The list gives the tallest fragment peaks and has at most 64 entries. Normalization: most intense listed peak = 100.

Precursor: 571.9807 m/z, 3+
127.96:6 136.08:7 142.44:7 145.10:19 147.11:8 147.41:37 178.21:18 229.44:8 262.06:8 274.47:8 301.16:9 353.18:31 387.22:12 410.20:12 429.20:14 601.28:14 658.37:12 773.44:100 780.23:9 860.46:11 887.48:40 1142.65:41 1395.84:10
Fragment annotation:
- a2, 145.10
- y1, 147.11
- y7^2, 387.22
- IADE internal, 429.20
- b6, 601.28
- y6-H2O, 658.37
- y7, 773.44
- y8, 887.48
Proposed sequence: TAIADELINPETSLVK (90%)
Chemical formula: C75H128N18O27
Calculated mass: 1712.9196 Da
Mass error: +0.4 ppm
Bonds covered: 4 of 15
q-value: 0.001
Source protein: Uncharacterized protein LOC113494126 isoform X1 (LOC113494126, A0A7E5VIJ3)
Residues: 4861-4876
Neutral mass: 1712.920 Da

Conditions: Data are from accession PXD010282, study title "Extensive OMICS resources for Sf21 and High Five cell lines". The study's record names Spodoptera frugiperda and Trichoplusia ni. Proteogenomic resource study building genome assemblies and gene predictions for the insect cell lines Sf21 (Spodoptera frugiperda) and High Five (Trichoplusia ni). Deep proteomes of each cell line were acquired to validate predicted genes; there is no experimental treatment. Sample details: strain: High Five; material: cells; extract: tryptic peptides, high pH reversed-phase prefractionated; method: MaxQuant Andromeda peak list, HCD FTMS. Protein cleavage by trypsin. Note that fragments of known charge are reported as if singly charged.